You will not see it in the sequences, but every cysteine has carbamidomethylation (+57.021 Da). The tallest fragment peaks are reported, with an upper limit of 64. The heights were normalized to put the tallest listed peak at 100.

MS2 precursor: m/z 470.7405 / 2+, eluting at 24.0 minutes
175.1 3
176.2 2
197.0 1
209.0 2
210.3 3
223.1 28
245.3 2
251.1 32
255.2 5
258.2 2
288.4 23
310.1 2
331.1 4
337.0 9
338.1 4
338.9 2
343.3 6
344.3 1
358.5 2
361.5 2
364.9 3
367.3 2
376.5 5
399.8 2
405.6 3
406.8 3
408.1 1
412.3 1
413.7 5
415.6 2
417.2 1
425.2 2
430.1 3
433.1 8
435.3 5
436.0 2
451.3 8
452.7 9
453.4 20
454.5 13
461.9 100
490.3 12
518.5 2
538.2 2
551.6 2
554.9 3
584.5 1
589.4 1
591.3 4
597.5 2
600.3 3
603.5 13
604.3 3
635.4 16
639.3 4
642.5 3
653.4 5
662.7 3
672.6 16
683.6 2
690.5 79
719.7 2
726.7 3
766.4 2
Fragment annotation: y1 175.1 | a2 223.1 | b2 251.1 | y2 288.4 | a3 310.1 | y6-H2O++ 337.0 | b4-H2O 433.1 | b4 451.3 | prec-H2O++ 461.9 | y4 490.3 | y5 603.5 | b6-H2O 635.4 | b6 653.4 | y6-H2O 672.6 | y6 690.5
Top hit: SYSLSDIR
ID confidence: 0.95
Runners-up: none
Mods: none; Formula: C40H65N11O15; Monoisotopic mass: 939.4662 Da; Share of listed intensity explained: 69%; Measured neutral mass: 939.466 Da

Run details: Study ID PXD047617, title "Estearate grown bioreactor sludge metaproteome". Recorded for this sample: organism: bioreactor sludge metagenome; material: anaerobic bioreactor sludge; extract: SDS-PAGE gel fraction, trypsin digest; method: nanoLC-MS/MS, LTQ-Orbitrap. Peptides were produced with trypsin as the protease. Fragmentation technique: CID. Fragment tolerance: 0.5 m/z.